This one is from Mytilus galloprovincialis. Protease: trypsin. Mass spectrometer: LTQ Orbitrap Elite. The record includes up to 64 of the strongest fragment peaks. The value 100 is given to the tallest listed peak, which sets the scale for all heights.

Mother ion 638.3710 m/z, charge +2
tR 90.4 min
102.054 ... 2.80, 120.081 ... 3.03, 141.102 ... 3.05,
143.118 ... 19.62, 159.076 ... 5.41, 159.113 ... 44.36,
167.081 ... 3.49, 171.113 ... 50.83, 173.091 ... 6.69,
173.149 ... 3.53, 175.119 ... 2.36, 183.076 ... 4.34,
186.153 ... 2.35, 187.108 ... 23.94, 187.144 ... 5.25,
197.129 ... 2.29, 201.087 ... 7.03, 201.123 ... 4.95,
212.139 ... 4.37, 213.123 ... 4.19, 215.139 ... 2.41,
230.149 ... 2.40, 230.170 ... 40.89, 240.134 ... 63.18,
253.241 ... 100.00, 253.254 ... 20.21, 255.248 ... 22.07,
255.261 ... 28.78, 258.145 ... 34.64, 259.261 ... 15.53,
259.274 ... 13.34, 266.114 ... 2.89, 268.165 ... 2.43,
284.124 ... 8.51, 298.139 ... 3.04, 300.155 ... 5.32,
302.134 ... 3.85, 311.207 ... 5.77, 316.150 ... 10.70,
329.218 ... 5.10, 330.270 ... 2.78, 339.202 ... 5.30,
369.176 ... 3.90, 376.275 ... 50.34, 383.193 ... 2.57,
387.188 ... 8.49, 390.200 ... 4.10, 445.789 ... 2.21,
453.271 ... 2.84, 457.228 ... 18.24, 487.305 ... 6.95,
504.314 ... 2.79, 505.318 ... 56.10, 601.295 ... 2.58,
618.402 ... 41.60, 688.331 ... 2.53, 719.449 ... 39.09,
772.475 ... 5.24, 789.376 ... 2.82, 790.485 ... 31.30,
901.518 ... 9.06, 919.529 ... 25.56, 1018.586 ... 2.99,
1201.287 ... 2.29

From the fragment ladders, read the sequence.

For precursor m/z 638.3710 and charge 2+: neutral mass 1274.727 Da.

y ladder as read from the C-terminus, with water plus a proton (19.018) as the base:
y1 376.275: +357.257 = K(+229.16)
y2 505.318: +129.043 = E
y3 618.402: +113.084 = L/I
y4 719.449: +101.047 = T
y5 790.485: +71.036 = A
y6 919.529: +129.044 = E
MH+ - last y ion: 356.21 = a stretch of undetermined residues

Take a proton (1.007) as the start and read the b series from the N-terminus:
b2 171.113: +170.106 = a gap consistent with A + V, or G + L/I
b3 258.145: +87.032 = S

The complement of y 919.529 lies 99.07 from b 258.145: V

These steps get as far as {170.106}SVEATLEK[TMT6plex], leaving the gaps open. I and L are not distinguished.

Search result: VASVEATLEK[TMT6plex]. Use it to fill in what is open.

VA weighs 170.106, for the gap of 170.106.
Peptide mass: 1274.728 Da (calculated).

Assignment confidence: 99%
Ions assigned:
ion	m/z
imm. E	102.05
a2	143.12
internal AS	159.08
internal SV-CO	159.11
b2	171.11
internal AT	173.09
internal EA-H2O	183.08
internal SV	187.11
internal TL-CO	187.14
internal TL-H2O	197.13
internal EA	201.09
internal TL	215.14
a3	230.15
whole tag	230.17
b3-H2O	240.13
b3	258.15
internal EAT-H2O	284.12
internal SVE-H2O	298.14
internal VEA	300.16
internal EAT	302.13
internal SVE	316.15
b4-H2O	339.20
y1	376.28
internal ASVE	387.19
y2-H2O	487.31
y2	505.32
y3	618.40
y4	719.45
y5-H2O	772.48
y5	790.49
y6-H2O	901.52
y6	919.53